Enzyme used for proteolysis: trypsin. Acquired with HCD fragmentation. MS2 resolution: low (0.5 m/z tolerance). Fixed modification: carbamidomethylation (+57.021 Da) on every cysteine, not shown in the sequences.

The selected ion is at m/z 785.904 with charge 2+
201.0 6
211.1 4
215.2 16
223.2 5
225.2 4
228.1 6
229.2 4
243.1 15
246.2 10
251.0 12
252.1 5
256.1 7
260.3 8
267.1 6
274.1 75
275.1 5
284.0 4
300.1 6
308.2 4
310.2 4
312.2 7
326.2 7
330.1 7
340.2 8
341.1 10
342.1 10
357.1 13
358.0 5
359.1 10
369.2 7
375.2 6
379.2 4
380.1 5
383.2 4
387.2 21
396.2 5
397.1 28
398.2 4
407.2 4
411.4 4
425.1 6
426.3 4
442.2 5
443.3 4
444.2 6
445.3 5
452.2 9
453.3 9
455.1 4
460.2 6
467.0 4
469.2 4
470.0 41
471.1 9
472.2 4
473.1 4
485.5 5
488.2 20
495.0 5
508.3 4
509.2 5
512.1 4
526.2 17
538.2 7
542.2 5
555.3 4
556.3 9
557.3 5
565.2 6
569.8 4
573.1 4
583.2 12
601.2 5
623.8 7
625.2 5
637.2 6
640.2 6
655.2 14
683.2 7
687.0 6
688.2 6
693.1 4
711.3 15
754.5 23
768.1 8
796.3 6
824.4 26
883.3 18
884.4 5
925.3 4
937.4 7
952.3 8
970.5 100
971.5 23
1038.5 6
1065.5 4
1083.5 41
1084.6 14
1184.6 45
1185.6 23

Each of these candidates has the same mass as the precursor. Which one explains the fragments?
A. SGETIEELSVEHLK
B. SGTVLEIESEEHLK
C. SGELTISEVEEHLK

Answer: C, SGELTISEVEEHLK.

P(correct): 0.99
Fragment matches: 243.1: y2-NH3 | 246.2: a3 | 256.1: b3-H2O | 260.3: y2 | 274.1: b3 | 359.1: a4 | 369.2: b4-H2O | 379.2: y3-H2O | 387.2: b4 | 397.1: y3 | 398.2: y3 M+1 | 460.2: a5 | 470.0: b5-H2O | 471.1: b5-H2O M+1 | 488.2: b5 | 508.3: y4-H2O | 509.2: y4-NH3 | 526.2: y4 | 583.2: b6-H2O | 601.2: b6 | 655.2: y5 | 754.5: y6 | 883.3: y7 | 884.4: y7 M+1 | 970.5: y8 | 971.5: y8 M+1 | 1065.5: y9-H2O | 1083.5: y9 | 1084.6: y9 M+1 | 1184.6: y10 | 1185.6: y10 M+1